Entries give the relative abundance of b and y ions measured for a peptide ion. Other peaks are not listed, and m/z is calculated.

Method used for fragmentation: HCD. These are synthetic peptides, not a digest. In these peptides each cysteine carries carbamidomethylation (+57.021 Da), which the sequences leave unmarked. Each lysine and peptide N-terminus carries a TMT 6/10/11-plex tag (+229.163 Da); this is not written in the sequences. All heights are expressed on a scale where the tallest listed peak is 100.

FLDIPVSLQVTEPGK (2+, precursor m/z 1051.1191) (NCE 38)
605.350: 100 <b3>
530.350: 68 <y3>
718.434: 27 <b4>
377.239: 16 <b1>
760.440: 11 <y5>
376.276: 9 <y1>
490.323: 9 <b2>
659.393: 8 <y4>
1383.804: 6 <y11>
859.509: 5 <y6>
815.486: 4 <b5>
914.555: 4 <b6>
987.567: 3 <y7>
1001.587: 3 <b7>
1187.683: 3 <y9>
1242.729: 3 <b9>
433.297: 2 <y2>
1100.651: 2 <y8>
1114.671: 2 <b8>
1341.798: 1 <b10>
1496.889: 1 <y12>

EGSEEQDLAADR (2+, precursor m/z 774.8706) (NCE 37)
175.119: 100 <y1>
545.304: 99 <y5>
1004.437: 79 <b7>
359.213: 31 <b1>
632.309: 30 <b4>
761.352: 27 <b5>
1190.528: 22 <y11>
1374.622: 19 <b11>
788.390: 13 <y7>
503.266: 12 <b3>
1117.521: 12 <b8>
432.220: 11 <y4>
917.432: 11 <y8>
416.234: 10 <b2>
889.410: 10 <b6>
1188.558: 10 <b9>
290.146: 7 <y2>
660.331: 7 <y6>
361.183: 6 <y3>
1046.475: 4 <y9>
1133.507: 4 <y10>
1259.595: 3 <b10>

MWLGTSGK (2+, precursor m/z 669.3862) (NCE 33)
678.398: 100 <y5>
361.211: 86 <b1>
660.374: 79 <b3>
547.290: 66 <b2>
791.482: 48 <y6>
977.562: 47 <y7>
520.329: 24 <y3>
621.377: 19 <y4>
433.297: 18 <y2>
376.276: 16 <y1>
717.396: 14 <b4>
818.443: 9 <b5>
905.475: 7 <b6>
962.497: 3 <b7>

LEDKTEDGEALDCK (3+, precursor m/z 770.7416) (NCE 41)
536.306: 100 <y2>
587.324: 74 <b3>
645.353: 48 <b7^2>
343.254: 30 <b1>
651.333: 30 <y3>
376.276: 29 <y1>
472.297: 27 <b2>
738.385: 26 <b9^2>
1021.519: 25 <y7>
835.455: 16 <y5>
764.417: 14 <y4>
587.840: 10 <b6^2>
673.864: 9 <b8^2>
773.904: 9 <b10^2>
862.451: 8 <y11^2>
472.794: 7 <b4^2>
1136.546: 7 <y8>
887.959: 6 <b12^2>
1289.699: 6 <b7>
523.318: 4 <b5^2>
830.446: 3 <b11^2>
944.582: 3 <b4>
964.497: 3 <y6>
1265.588: 3 <y9>
1366.636: 3 <y10>
1475.763: 3 <b9>
1174.672: 2 <b6>
1546.800: 2 <b10>
919.964: 1 <y12^2>
984.485: 1 <y13^2>

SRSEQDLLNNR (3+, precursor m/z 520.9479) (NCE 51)
466.735: 100 <b6^2>
175.119: 48 <y1>
237.155: 22 <b2^2>
403.205: 20 <y3>
516.289: 20 <y4>
345.193: 19 <b4^2>
629.373: 18 <y5>
409.222: 13 <b5^2>
317.202: 12 <b1>
932.464: 12 <b6>
289.162: 11 <y2>
689.378: 6 <b4>
744.400: 6 <y6>
523.277: 5 <b7^2>
280.671: 4 <b3^2>
473.303: 2 <b2>
817.437: 2 <b5>
872.458: 2 <y7>
1001.501: 2 <y8>
1088.533: 2 <y9>
1045.548: 1 <b7>

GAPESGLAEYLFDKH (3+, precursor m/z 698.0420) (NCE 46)
728.378: 100 <b6>
358.229: 77 <b2>
513.335: 36 <y2>
156.077: 33 <y1>
584.324: 26 <b4>
841.462: 22 <b7>
671.356: 17 <b5>
287.192: 14 <b1>
775.430: 13 <y4>
628.362: 12 <y3>
1041.541: 12 <b9>
912.499: 11 <b8>
120.081: 9 <imm(F)>
257.171: 8 <y2^2>
388.219: 5 <y4^2>
888.514: 5 <y5>
314.684: 4 <y3^2>
455.282: 3 <b3>
1051.577: 2 <y6>
444.761: 1 <y5^2>
1204.605: 1 <b10>

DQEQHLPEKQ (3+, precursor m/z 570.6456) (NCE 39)
730.357: 100 <b4>
730.430: 100 <y4>
345.197: 79 <b1>
602.298: 55 <b3>
434.212: 52 <b5^2>
504.334: 40 <y2>
473.256: 34 <b2>
633.377: 22 <y3>
867.416: 17 <b5>
147.076: 16 <y1>
365.718: 16 <y4^2>
843.514: 12 <y5>
490.754: 3 <b6^2>
980.500: 3 <b6>

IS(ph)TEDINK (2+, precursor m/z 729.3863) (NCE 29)
603.403: 100 <y3>
343.254: 73 <b1>
948.520: 48 <y6>
376.276: 41 <y1>
490.319: 38 <y2>
718.430: 36 <y4>
855.370: 22 <b5>
510.253: 18 <b2>
847.472: 17 <y5>
740.343: 13 <b4>
968.454: 5 <b6>
1115.518: 5 <y7>

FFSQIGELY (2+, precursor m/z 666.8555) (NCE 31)
1038.546: 100 <b7>
739.398: 97 <b4>
852.482: 35 <b5>
909.503: 33 <b6>
295.165: 22 <y2>
182.081: 13 <y1>
611.339: 12 <b3>
524.307: 10 <b2>
377.239: 5 <b1>
1151.630: 4 <b8>

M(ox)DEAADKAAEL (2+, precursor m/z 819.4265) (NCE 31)
760.477: 100 <y5>
753.879: 72 <b10^2>
689.358: 34 <b9^2>
878.376: 34 <b6>
1146.620: 29 <y9>
492.233: 26 <b2>
653.839: 24 <b8^2>
618.321: 18 <b7^2>
1261.647: 17 <y10>
377.206: 15 <b1>
875.504: 15 <y6>
1017.578: 15 <y8>
946.541: 11 <y7>
621.275: 10 <b3>
692.312: 7 <b4>

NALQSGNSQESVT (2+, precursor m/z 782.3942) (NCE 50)
415.250: 100 <b2>
528.334: 54 <b3>
344.213: 53 <b1>
656.393: 20 <b4>
743.425: 5 <b5>
800.446: 4 <b6>
120.066: 2 <y1>
914.489: 2 <b7>

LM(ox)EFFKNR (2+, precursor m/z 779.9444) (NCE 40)
343.254: 100 <b1>
175.119: 67 <y1>
940.557: 63 <y5>
1069.599: 44 <y6>
793.488: 23 <y4>
470.782: 16 <y5^2>
646.420: 15 <y3>
289.162: 13 <y2>
535.303: 11 <y6^2>
619.332: 8 <b3>
397.248: 4 <y4^2>
692.889: 4 <b7^2>

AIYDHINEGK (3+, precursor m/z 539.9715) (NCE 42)
692.382: 100 <b4>
676.383: 31 <y4>
433.297: 24 <y2>
415.224: 20 <b5^2>
414.291: 19 <b2>
301.207: 13 <b1>
562.340: 13 <y3>
577.355: 10 <b3>
376.276: 7 <y1>
659.354: 7 <y9^2>
789.467: 6 <y5>
829.441: 6 <b5>
528.787: 1 <b7^2>